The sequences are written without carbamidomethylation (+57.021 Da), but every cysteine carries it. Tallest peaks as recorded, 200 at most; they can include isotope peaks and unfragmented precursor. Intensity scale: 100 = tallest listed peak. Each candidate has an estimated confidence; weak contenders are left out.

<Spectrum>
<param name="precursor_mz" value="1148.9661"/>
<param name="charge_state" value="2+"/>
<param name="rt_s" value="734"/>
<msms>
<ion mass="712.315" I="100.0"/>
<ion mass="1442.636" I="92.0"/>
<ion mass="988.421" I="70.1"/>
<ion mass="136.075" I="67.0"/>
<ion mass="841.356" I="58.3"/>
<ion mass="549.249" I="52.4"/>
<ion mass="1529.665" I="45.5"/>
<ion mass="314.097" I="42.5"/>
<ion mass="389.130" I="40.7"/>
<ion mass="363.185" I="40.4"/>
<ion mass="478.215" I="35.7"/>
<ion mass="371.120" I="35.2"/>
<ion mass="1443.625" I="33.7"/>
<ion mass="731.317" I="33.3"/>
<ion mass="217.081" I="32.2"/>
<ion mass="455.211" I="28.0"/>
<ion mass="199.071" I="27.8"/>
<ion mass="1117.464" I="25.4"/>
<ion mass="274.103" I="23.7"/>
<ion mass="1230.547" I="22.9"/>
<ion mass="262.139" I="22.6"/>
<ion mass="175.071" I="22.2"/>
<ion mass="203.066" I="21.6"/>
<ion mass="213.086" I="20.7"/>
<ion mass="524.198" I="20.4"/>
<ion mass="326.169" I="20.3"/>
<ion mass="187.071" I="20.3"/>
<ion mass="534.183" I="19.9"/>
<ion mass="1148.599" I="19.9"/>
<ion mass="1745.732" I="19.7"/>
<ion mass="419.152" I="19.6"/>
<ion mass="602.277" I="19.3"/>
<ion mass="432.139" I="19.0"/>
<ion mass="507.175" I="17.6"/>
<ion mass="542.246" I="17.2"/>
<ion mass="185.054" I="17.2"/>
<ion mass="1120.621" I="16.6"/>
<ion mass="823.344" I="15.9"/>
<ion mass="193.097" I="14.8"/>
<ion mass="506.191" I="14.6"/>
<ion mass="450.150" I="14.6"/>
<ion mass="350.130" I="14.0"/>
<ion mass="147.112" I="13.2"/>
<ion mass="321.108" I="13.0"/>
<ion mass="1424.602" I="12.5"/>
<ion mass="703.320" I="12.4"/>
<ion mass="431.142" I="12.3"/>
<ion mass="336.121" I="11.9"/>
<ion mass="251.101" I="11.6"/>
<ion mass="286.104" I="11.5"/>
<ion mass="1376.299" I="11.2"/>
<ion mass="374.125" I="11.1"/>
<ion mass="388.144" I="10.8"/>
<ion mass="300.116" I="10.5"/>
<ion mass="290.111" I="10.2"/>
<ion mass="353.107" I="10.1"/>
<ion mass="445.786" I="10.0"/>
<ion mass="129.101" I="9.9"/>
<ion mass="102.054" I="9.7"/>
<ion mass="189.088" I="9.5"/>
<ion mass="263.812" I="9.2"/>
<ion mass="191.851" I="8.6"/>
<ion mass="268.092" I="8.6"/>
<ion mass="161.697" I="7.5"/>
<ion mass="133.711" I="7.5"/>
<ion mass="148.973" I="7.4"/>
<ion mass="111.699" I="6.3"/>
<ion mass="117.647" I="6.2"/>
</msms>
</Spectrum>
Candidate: DSEGYSESPDLEFEYADTDK
Estimated confidence: 0.99
Modified residues: none; Formula: C98H137N21O43; Neutral mass: 2295.918 Da; Order not fixed by the main ion series: D1-S2, E3-G4, S6-E7, P9-D10
Peak annotations: Imm-E (102.05), y1-18 (129.10), Imm-Y (136.08), y1 (147.11), a2 (175.07), b2-18 (185.05), internal EG (187.07), internal SE-28 (189.09), internal SE-18 (199.07), b2 (203.07), internal PD (213.09), internal SE (217.08), internal YS (251.10), y2 (262.14), internal SEG (274.10), internal SPD (300.12), b3-18 (314.10), internal PDL (326.17), y3 (363.19), b4-18 (371.12), b4 (389.13), internal PDLE (455.21), y4 (478.22), b5-18 (534.18), y5 (549.25), internal PDLEF (602.28), y6 (712.32), y7-18 (823.34), y7 (841.36), y8 (988.42), y9 (1117.46), y10 (1230.55), y12-18 (1424.60), y12 (1442.64), y13 (1529.67), y15 (1745.73)

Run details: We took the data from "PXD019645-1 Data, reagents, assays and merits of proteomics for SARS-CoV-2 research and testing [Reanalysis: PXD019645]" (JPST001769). The peptides come from proteins digested with trypsin. Spectrometer: Orbitrap Fusion Lumos.